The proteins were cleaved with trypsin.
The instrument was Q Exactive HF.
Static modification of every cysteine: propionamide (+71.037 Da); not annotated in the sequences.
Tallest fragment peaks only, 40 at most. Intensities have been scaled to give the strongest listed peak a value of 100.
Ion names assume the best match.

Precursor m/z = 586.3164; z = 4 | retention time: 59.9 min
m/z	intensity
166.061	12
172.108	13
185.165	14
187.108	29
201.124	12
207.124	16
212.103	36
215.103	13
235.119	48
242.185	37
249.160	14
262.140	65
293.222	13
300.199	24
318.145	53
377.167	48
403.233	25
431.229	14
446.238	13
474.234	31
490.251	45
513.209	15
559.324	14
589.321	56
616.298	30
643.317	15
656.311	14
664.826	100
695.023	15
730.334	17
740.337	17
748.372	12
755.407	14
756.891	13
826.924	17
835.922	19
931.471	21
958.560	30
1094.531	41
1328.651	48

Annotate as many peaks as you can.
- y2 +DK, 262.14
- y3 +D, 377.17
- y4 +I, 490.25
- y5 +V, 589.32
- y8 +DVQ, 931.47
- y9 +Y, 1094.53
- y10++ +H, 616.30
- y11 +P, 1328.65
- y11++, 664.83
- y13++ +AI, 756.89
- y15++ +GT, 835.92
- b2 +IK, 242.19
- b5 +PGY, 559.32
- y11-NH3++, 656.31
- y13-NH3++, 748.37
- y15-H2O++, 826.92
- int(DV-CO), 187.11
- int(PH-CO), 207.12
- int(DV), 215.10
- int(PH), 235.12
- int(PGY), 318.15
- int(PGYL), 431.23
- int(KPGY), 446.24
- int(PHYD), 513.21
- int(PHYDVQ), 740.34

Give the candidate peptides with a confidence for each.
IKPGYLGTAIPHYDVQVIDDK - 0.99

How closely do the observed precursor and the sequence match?
Theory gives m/z 586.3152; the error is then +2.0 ppm.

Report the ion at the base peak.
m/z 664.826: y11++, the last 11 residues (PHYDVQVIDDK), charge 2+.

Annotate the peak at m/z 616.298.
Ion: y10++. m/z: 616.298. Corresponds to the last 10 residues (HYDVQVIDDK), charge 2+.

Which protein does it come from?
medium-chain acyl-CoA ligase (ACSM2B, A0AAA9T6J3), residues 379 to 399.